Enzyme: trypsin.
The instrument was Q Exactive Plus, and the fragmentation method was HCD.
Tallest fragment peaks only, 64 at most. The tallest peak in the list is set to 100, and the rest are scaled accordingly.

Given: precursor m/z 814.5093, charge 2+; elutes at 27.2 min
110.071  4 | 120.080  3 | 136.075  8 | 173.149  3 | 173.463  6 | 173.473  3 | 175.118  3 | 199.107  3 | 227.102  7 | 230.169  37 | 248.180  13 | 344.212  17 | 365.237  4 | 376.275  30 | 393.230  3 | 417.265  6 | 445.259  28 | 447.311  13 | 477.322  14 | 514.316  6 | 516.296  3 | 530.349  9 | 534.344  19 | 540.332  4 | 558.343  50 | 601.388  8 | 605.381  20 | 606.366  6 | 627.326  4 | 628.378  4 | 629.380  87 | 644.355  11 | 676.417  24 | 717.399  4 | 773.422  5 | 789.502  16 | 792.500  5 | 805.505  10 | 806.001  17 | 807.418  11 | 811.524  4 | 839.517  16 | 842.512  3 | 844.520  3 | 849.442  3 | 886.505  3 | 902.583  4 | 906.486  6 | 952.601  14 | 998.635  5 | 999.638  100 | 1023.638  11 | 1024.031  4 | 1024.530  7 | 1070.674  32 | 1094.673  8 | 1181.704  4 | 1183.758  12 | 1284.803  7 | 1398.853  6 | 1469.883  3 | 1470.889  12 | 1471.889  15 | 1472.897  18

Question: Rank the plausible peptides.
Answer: (tmt)-NTLAPLLAASAK(tmt) (high, 99%)

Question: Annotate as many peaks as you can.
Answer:
y1: 376.275
y2: 447.311
y3: 534.344
y4: 605.381
y5: 676.417
y6: 789.502
y7: 902.583
y8: 999.638
y9: 1070.674
y10: 1183.758
y11: 1284.803
b1: 344.212
b2: 445.259
b3: 558.343
b4: 629.380
b6: 839.517
b7: 952.601
b8: 1023.638
b9: 1094.673
b10: 1181.704
b3-H2O: 540.332
a2: 417.265
a3: 530.349
a4: 601.388
a6: 811.524
prec-H2O²⁺: 805.505
prec-NH3²⁺: 806.001
intact tag: 230.169

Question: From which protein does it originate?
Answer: Eukaryotic translation initiation factor 3 subunit J (HCR1, G0S3T4, Chaetomium thermophilum), residues 180 to 191.

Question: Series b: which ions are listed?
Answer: b1, b2, b3, b4, b6, b7, b8, b9 and b10.